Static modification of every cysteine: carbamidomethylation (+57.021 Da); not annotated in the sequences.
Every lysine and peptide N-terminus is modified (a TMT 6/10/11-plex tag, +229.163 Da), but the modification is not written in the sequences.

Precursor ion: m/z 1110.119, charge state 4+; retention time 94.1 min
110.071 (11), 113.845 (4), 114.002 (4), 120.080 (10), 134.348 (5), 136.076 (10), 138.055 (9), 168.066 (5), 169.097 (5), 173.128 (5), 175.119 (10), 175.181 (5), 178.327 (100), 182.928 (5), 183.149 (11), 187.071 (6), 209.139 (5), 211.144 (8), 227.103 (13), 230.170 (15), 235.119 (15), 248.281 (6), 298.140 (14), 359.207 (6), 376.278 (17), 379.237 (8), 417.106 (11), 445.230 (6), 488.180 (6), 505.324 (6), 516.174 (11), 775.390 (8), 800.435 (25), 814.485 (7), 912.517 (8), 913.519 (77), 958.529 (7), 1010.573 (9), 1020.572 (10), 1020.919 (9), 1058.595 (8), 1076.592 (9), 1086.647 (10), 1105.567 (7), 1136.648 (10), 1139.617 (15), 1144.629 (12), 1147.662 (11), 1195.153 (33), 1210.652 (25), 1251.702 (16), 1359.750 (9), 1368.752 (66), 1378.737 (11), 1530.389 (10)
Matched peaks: 110.071 -> imm(H), 169.097 -> internal-AP, 183.149 -> internal-LP-CO, 211.144 -> internal-LP, 227.103 -> internal-PE, 230.170 -> whole tag, 235.119 -> internal-PH, 298.140 -> internal-PEA, 359.207 -> b1, 376.278 -> y1, 379.237 -> internal-PAPL, 505.324 -> y2, 800.435 -> b5, 913.519 -> b6, 958.529 -> y15^2, 1010.573 -> b7, 1020.572 -> y26^3, 1058.595 -> y17^2, 1076.592 -> y28^3, 1139.617 -> b8, 1144.629 -> y19^2, 1147.662 -> y8, 1195.153 -> y20^2, 1210.652 -> b9, 1251.702 -> y21^2, 1359.750 -> y10, 1368.752 -> y23^2, 1378.737 -> b11, 1530.389 -> y26^2
Putative IDs:
  ELQEALPEAPAPLLPHITATSLLGTREPDTEVITVEK	90%
Theoretical neutral mass: 4436.4460 Da
Cleavages seen: 17 of 36
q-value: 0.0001
Source protein: Bcl-2-like protein 13 (BCL2L13, Q9BXK5)
Residues: 333-369
Protein's organism: Homo sapiens
Neutral mass: 4436.447 Da

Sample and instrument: The analysed material came from Homo sapiens. Recorded for this sample: material: cultured cells. Proteins were digested with trypsin. Instrument used: Orbitrap Fusion Lumos. Fragmentation used: HCD.